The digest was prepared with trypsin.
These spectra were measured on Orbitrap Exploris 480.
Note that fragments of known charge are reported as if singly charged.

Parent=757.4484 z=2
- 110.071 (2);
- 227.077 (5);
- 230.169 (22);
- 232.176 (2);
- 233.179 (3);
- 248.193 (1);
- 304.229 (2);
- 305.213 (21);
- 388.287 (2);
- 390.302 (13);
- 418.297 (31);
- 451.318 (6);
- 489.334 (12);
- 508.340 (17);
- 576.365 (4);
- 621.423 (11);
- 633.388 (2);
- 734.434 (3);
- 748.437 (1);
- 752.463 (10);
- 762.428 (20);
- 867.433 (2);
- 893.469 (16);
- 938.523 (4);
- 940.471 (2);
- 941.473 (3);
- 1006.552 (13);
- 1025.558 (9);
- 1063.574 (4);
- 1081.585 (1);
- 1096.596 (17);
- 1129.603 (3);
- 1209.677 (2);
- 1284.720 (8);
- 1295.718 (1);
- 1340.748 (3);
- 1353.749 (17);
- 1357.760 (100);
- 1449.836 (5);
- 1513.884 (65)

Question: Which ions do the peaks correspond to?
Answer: 451.318 -> y1+ +K[TMTpro]; 508.340 -> y2+ +G; 621.423 -> y3+ +L; 1025.558 -> y7+; 1096.596 -> y8+ +A; 418.297 -> b1+ +[TMTpro]-I; 489.334 -> b2+ +A; 893.469 -> b6+; 1006.552 -> b7+ +L; 1063.574 -> b8+ +G; 390.302 -> a1+; 748.437 -> p-H2O++; 1513.884 -> p+; 305.213 -> intact tag

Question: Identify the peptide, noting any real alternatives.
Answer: [TMTpro]-IAAGEM[Oxidation]LGK[TMTpro] (firm)